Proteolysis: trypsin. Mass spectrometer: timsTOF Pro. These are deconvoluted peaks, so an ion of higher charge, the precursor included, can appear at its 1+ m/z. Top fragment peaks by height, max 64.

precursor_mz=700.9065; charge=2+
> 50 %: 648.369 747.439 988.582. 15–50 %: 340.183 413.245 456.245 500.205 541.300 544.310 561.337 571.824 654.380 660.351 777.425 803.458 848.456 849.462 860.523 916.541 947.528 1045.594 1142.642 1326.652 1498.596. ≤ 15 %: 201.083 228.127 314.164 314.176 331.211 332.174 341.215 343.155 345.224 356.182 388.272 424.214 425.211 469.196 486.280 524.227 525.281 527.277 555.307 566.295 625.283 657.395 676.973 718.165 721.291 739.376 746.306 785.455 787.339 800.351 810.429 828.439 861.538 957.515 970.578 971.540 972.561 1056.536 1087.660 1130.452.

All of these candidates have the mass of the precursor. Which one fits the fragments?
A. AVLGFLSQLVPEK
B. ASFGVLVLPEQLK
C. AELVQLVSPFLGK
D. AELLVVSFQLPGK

C
Matching b and y ions: 1 for A, 0 for B, 11 for C and 3 for D.

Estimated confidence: 99%
Peak identities: b2 (201.083) | b3 (314.176) | b4 (413.245) | y9-NH3^2 (486.280) | b5 (541.300) | y5-NH3 (544.310) | y5 (561.337) | y6 (648.369) | b6 (654.380) | y7 (747.439) | y8 (860.523) | y9-H2O (970.578) | y9-NH3 (971.540) | y9 (988.582) | y10 (1087.660)